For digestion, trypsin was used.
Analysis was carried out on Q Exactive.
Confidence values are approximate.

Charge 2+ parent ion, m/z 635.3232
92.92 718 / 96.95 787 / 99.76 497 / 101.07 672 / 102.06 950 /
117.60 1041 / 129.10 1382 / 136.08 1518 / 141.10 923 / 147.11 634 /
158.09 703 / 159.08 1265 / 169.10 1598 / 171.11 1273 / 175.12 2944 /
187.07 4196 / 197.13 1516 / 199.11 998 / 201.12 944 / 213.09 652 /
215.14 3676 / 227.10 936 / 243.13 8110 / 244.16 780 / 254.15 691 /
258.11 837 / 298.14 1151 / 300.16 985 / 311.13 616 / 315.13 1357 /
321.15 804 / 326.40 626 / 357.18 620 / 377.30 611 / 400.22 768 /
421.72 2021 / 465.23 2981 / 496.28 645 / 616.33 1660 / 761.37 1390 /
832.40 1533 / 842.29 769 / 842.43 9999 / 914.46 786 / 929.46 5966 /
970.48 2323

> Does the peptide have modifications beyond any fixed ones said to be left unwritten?
No, nothing to report.

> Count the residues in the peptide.
Length: 12 residues.

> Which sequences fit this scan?
GELGAPELEQAR (confidence 0.99)

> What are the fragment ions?
101.07 imm Q | 102.06 imm E | 158.09 y1-NH3 | 159.08 a2 | 175.12 y1 | 187.07 b2 | 298.14 internal APE | 300.16 b3 | 357.18 b4 | 421.72 y7++ | 616.33 y5 | 842.43 y7 | 970.48 y9

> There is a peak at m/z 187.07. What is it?
It is b2 at m/z 187.07: the first 2 residues (GE), charge 1+.

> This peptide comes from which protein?
Putative peroxidase-related enzyme (NITMOv2_4243, A0A0K2GI60), residues 126 to 137.

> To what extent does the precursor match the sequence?
Error in ppm: -3.3 (calculated m/z 635.3253).